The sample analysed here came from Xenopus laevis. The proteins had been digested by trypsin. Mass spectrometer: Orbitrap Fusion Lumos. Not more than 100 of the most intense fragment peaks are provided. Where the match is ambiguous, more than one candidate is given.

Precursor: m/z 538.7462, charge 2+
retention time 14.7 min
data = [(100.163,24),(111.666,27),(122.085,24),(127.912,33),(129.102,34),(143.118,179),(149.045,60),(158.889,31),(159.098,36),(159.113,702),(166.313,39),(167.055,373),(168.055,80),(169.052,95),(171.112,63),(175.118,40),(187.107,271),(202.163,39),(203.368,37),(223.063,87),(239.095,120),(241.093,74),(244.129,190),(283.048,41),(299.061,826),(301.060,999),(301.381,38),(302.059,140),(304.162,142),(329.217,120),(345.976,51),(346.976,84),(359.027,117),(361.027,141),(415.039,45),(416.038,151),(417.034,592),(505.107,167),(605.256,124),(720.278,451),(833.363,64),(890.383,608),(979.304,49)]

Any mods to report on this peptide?
None.

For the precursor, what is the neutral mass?
Using (m/z − 1.00728) × 2, the mass is 1075.478 Da.

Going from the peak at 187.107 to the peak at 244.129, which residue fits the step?
The peaks are 57.022 apart, matching glycine (G) with residue mass 57.021.

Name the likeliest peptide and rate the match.
SVGIDADDER
Reliability: 99%

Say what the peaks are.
{"a2": 159.113, "y8": 890.383, "y6": 720.278, "b2": 187.107, "b3": 244.129, "y2": 304.162, "y5": 605.256, "y7": 833.363, "y1": 175.118}

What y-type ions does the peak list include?
y1, y2, y5, y6, y7 and y8.

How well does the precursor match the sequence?
By calculation the m/z is 538.7464, which means an error of -0.3 ppm.

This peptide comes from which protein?
Large ribosomal subunit protein P2 (XELAEV_18011978mg, A0A974HXZ6), residues 53 to 62 (shared; other genes: 2).